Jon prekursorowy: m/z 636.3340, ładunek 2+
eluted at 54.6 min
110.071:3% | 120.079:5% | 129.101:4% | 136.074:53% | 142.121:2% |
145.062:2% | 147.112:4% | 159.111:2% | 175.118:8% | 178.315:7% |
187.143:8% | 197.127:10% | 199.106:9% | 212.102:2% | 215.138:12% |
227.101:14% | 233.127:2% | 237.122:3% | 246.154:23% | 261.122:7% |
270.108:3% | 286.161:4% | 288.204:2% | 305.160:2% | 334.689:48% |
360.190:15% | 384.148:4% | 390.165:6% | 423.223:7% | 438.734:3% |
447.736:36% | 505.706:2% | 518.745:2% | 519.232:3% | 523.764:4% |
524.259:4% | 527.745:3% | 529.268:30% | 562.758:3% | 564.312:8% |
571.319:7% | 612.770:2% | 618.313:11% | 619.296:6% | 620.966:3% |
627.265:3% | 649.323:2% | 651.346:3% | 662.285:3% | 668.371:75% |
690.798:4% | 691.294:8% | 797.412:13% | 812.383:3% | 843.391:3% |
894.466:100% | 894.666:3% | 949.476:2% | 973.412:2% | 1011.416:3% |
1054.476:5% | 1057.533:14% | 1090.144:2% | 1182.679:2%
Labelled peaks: y1 +R 175.12; y2 +A 246.15; y5 +PID 571.32; y5 2+ 286.16; y6 +P 668.37; y6 2+ 334.69; y7 +E 797.41; y8 +P 894.47; y8 2+ 447.74; y9 +Y 1057.53; y9 2+ 529.27; b2 +LT 215.14; y6-NH3 651.35; y8-H2O 2+ 438.73; b2-H2O 197.13; b3-H2O 360.19; a2 187.14; int PE-CO 199.11; int PE 227.10; int YP-CO 233.13; int YP 261.12; int YPE 390.17; int PPID 423.22; immonium Y 136.07
Best candidate: LTYPEPPIDAR (confident)
Modifications: none; Formula: C58H90N14O18; Error: -1.8 ppm; Bond coverage: 7 of 10

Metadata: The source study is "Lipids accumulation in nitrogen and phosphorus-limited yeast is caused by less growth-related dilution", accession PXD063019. The study's record names Yarrowia lipolytica and Rhodotorula toruloides. The sample: strain: IFO0880; material: cells; method: label-free data-dependent acquisition, Orbitrap Fusion Lumos. Cleavage enzyme: trypsin. Which fragmentation method? HCD.